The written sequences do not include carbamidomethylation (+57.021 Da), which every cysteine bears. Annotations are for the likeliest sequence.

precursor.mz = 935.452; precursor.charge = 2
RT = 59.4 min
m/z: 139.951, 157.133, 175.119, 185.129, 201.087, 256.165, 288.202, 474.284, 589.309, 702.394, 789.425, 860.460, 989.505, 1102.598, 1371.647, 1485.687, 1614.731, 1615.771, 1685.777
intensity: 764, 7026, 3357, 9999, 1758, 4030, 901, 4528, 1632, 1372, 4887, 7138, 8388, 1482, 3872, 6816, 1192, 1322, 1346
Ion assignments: 175.119 [y(1)]; 288.202 [y(2)]; 474.284 [y(3)]; 589.309 [y(4)]; 702.394 [y(5)]; 789.425 [y(6)]; 860.460 [y(7)]; 989.505 [y(8)]; 1102.598 [y(9)]; 1371.647 [y(12)]; 1485.687 [y(13)]; 1614.731 [y(14)]; 1685.777 [y(15)]; 185.129 [b(2)]; 256.165 [b(3)]; 157.133 [a(2)]; 201.087 [internal-AE]
Interpretation: ALAENN[Ammonia-loss]GDIEASIDWLR
Confidence: 65%
Observed mass: 1868.889 Da

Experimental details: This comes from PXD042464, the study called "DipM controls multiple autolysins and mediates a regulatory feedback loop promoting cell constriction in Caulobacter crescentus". The sample was taken from Caulobacter vibrioides. Recorded for this sample: strain: NA1000 derivative; material: cells; extract: anti-FLAG co-immunoprecipitation after formaldehyde crosslinking. Enzyme: trypsin. Peptides were fragmented with HCD and the spectra were recorded on Q Exactive Plus.